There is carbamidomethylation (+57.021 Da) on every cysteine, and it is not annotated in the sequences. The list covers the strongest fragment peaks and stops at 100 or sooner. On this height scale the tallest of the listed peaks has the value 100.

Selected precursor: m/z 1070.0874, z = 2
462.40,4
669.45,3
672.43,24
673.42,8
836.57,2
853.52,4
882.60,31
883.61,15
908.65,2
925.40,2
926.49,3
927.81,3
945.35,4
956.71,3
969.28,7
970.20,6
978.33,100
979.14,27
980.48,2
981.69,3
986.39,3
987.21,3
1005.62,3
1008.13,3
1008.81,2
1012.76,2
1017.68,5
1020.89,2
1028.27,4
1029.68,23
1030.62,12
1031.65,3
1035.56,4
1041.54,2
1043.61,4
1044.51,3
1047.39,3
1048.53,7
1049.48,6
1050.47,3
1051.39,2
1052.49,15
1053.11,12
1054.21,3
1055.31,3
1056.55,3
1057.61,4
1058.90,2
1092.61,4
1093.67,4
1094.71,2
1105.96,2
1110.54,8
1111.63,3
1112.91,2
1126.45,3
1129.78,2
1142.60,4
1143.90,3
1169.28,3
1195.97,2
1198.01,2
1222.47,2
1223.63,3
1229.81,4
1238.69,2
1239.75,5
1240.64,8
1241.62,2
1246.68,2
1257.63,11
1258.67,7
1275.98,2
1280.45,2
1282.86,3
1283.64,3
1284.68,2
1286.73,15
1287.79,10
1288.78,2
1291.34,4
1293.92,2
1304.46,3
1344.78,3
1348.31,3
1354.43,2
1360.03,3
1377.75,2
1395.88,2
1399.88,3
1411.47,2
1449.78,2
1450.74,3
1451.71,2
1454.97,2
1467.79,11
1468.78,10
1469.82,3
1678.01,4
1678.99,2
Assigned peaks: 672.43 -> y6+, 673.42 -> y6+ iso1, 853.52 -> b8+, 882.60 -> y8+, 883.61 -> y8+ iso1, 978.33 -> y18++, 980.48 -> b10-NH3+, 1029.68 -> y9+, 1030.62 -> y9+ iso1, 1092.61 -> b11-H2O+, 1093.67 -> b11-NH3+, 1094.71 -> b11-NH3+ iso1, 1110.54 -> b11+, 1111.63 -> b11+ iso1, 1142.60 -> y10+, 1229.81 -> y11+, 1239.75 -> b12-H2O+, 1240.64 -> b12-NH3+, 1241.62 -> b12-NH3+ iso1, 1257.63 -> b12+, 1258.67 -> b12+ iso1, 1286.73 -> y12+, 1287.79 -> y12+ iso1, 1399.88 -> y13+, 1449.78 -> b14-H2O+, 1450.74 -> b14-NH3+, 1451.71 -> b14-NH3+ iso1, 1467.79 -> b14+, 1468.78 -> b14+ iso1, 1678.01 -> b16+, 1678.99 -> b16+ iso1
Likeliest peptide: AIPENTNIGSLFPIPLATDR
Chance of being right: 90%
Modified residues: none
Elemental formula: C96H155N25O30
Error: +10.8 ppm
Share of listed intensity explained: 57%
Cleavages seen: 9 of 19
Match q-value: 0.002
Source protein: Protocadherin 1 (Pcdh1, F7BJK1)
Location: 15-34
Cleavage: one end was not made by the enzyme

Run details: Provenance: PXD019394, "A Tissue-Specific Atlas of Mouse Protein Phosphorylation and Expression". The specimen is from Mus musculus. The sample: run type: fraction series; material: brain; extract: whole proteome, in-gel tryptic digest; fraction: 3. Proteolytic enzyme: trypsin. Spectra from LTQ Orbitrap, fragmentation method CID. Fragments were measured at unit resolution, so match them within 0.5 m/z.